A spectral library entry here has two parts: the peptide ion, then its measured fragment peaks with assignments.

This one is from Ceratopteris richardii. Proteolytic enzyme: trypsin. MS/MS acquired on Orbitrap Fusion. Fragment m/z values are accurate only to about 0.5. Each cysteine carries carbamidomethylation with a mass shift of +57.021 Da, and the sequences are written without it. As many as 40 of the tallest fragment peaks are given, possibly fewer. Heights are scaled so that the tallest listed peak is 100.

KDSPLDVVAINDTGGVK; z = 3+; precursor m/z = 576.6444
378.27, 17 b7(2+)
402.24, 20 y8(2+)
413.87, 9
427.86, 65 b8(2+)
437.90, 34 y9(2+)
454.43, 10 b9-H2O(2+)
460.27, 11
461.27, 21 y5
463.42, 100 b9(2+)
470.35, 11
487.32, 18 y10(2+)
510.88, 10 b10-H2O(2+)
519.95, 88 b10(2+)
558.30, 16 y6-H2O
559.27, 17 y6-NH3
564.99, 22
566.96, 32
567.93, 31
570.27, 19
634.42, 10 b12(2+)
656.28, 13 b6
673.33, 20 y7-NH3
690.35, 75 y7
691.31, 28 y7 M+1
722.41, 11
723.37, 10
755.39, 51 b7
756.43, 16 b7 M+1
782.70, 9
791.31, 30 b16(2+)
792.05, 43
803.43, 52 y8
804.37, 22 y8 M+1
854.47, 29 b8
855.44, 14 b8 M+1
857.42, 9 y9-NH3
874.45, 58 y9
875.42, 26 y9 M+1
925.53, 32 b9
926.47, 18 b9 M+1
ID confidence: 0.99

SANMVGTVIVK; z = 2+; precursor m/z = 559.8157
328.17, 11
359.17, 11 y3
377.99, 9
404.11, 20 b4
413.27, 9
435.38, 9
458.21, 10 y4
460.39, 11
470.08, 9
479.29, 9
480.98, 47 y9(2+)
485.39, 22
486.30, 9
488.03, 13
492.44, 10
503.27, 46 b5
504.21, 10 b5 M+1
515.02, 10
516.21, 14
524.32, 10
530.28, 9
532.64, 12
539.08, 14
541.20, 38
542.17, 65 b6-H2O
543.02, 10 b6-H2O M+1
545.10, 12
547.52, 18
549.33, 12
550.83, 99 precursor-H2O(2+)
551.69, 25
553.56, 11
616.41, 100 y6
617.42, 25 y6 M+1
715.46, 58 y7
716.51, 12 y7 M+1
848.32, 11
891.45, 9
960.53, 12 y9
972.47, 11 b10
ID confidence: 0.99